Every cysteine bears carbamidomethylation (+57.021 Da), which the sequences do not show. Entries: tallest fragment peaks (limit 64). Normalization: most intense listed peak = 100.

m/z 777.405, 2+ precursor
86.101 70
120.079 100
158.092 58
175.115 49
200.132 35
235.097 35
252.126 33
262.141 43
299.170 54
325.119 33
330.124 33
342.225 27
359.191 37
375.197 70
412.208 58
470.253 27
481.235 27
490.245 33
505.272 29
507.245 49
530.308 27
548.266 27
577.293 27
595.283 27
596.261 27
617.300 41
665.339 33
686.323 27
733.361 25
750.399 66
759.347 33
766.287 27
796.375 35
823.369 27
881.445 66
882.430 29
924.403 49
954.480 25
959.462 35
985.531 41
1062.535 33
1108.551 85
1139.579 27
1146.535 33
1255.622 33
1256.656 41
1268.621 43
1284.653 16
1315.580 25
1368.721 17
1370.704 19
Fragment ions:
imm. F 120.08
y9 1108.55
y7 881.45
y6 750.40
a2 158.09
b3 299.17
y2 262.14
y4 490.25
y10 1255.62
y6-NH3 733.36
y11 1368.72
Ranked matches:
- NALFNLMFLDLDK [firm, 99%]
Formula: C72H112N16O20S | Matched intensity: 30% | Bond coverage: 7 of 12 | Protein: Small subunit processome component 20 homolog (UTP20, O75691) | Protein's organism: Homo sapiens | Order not fixed by the main ion series: N1-A2, N5-L6, F8-L9, D10-L11, D12-K13

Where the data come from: The sample originates from Homo sapiens. The sample: material: induced pluripotent stem cells; strain: 32R1-P32. The proteins underwent trypsin digestion. The experiment used TripleTOF 5600 as its mass spectrometer.